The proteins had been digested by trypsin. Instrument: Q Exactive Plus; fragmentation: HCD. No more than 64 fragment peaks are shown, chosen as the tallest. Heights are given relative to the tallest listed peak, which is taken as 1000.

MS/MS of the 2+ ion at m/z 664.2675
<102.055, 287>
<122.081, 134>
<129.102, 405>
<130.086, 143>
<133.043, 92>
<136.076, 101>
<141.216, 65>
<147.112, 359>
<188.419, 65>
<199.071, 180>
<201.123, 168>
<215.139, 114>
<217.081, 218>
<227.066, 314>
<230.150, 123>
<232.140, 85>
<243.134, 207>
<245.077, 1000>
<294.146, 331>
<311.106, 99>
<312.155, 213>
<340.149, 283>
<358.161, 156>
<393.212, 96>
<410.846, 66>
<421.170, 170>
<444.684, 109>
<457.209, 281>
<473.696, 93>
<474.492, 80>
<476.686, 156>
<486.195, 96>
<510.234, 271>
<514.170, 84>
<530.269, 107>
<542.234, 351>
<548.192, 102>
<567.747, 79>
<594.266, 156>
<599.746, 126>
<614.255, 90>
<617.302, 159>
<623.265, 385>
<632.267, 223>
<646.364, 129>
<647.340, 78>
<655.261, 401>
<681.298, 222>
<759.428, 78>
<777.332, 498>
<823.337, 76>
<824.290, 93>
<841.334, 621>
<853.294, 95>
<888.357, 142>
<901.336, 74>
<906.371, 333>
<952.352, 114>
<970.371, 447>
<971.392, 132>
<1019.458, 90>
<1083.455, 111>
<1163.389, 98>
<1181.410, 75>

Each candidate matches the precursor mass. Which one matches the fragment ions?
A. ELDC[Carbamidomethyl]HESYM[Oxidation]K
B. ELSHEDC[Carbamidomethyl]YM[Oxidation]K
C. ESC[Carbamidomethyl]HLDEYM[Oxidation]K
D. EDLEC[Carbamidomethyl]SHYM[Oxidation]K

Option D.

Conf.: confident
Assigned peaks:
| m/z | ion |
|---|---|
| 245.08 | b2 |
| 841.33 | y6 |
| 777.33 | y6-CH4SO |
| 970.37 | y7 |
| 129.10 | y1-H2O |
| 655.26 | p-H2O^2 |
| 147.11 | y1 |
| 542.23 | y8^2 |
| 906.37 | y7-CH4SO |
| 294.15 | y2 |
| 227.07 | b2-H2O |
| 102.06 | a1 |
| 340.15 | b3-H2O |
| 457.21 | y3 |
| 510.23 | y8-CH4SO^2 |
| 632.27 | p-CH4SO^2 |
| 681.30 | y5 |
| 217.08 | a2 |
| 243.13 | int(LE) |
| 421.17 | y6^2 |
| 617.30 | y5-CH4SO |
| 476.69 | y7-H2O^2 |
| 358.16 | b3 |
| 594.27 | y4 |
| 130.09 | y1-NH3 |
| 599.75 | y9^2 |
| 230.15 | y2-CH4SO |
| 215.14 | int(LE-CO) |
| 952.35 | y7-H2O |
| 1083.46 | y8 |
| 530.27 | y4-CH4SO |
| 548.19 | int(C[Carbamidomethyl]SHY) |
| 136.08 | Imm-Y |
| 311.11 | int(YM[Oxidation]) |
| 393.21 | y3-CH4SO |
| 824.29 | y6-NH3 |
| 133.04 | Imm-C(cam) |
| 1019.46 | y8-CH4SO |
| 514.17 | int(EC[Carbamidomethyl]SH) |
| 567.75 | y9-CH4SO^2 |
| 1181.41 | b9 |